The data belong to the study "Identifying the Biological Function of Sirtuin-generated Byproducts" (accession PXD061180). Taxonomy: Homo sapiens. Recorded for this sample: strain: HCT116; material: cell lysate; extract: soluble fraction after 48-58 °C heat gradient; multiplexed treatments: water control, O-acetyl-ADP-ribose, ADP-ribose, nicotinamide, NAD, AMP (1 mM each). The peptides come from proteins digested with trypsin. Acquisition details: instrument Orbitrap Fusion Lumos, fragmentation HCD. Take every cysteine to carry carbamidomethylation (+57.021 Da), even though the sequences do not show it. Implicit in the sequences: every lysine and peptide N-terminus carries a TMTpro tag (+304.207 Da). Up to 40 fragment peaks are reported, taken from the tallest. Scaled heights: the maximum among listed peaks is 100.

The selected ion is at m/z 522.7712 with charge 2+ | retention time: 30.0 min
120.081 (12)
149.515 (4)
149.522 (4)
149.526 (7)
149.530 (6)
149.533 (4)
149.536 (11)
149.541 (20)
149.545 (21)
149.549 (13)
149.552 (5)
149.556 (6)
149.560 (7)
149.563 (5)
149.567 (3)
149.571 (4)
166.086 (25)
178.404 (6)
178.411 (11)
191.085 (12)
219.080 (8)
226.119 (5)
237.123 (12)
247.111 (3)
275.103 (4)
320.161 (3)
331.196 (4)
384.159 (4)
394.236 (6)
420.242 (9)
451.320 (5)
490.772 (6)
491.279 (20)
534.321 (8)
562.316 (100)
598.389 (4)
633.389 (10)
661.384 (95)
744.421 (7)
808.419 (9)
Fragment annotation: 120.08 imm. F, 166.09 y(1), 191.09 internal M[Oxidation]A-CO, 219.08 internal M[Oxidation]A, 237.12 y(2), 247.11 internal VM[Oxidation], 320.16 y(3)-CH4SO, 384.16 y(3), 420.24 b(1), 490.77 precursor-CH4SO^2, 491.28 b(2), 534.32 a(3), 562.32 b(3), 633.39 a(4), 661.38 b(4), 744.42 b(5)-CH4SO, 808.42 b(5)
Peptide call: DAAVM[Oxidation]AF, very high
Molecular formula: C40[13C]7H74N8[15N]2O14S
Theoretical neutral mass: 1043.5282 Da
Error: -0.4 ppm
Explained intensity: 68%
Cleavages seen: 6 of 6
From protein: Importin subunit beta-1 (KPNB1, Q14974)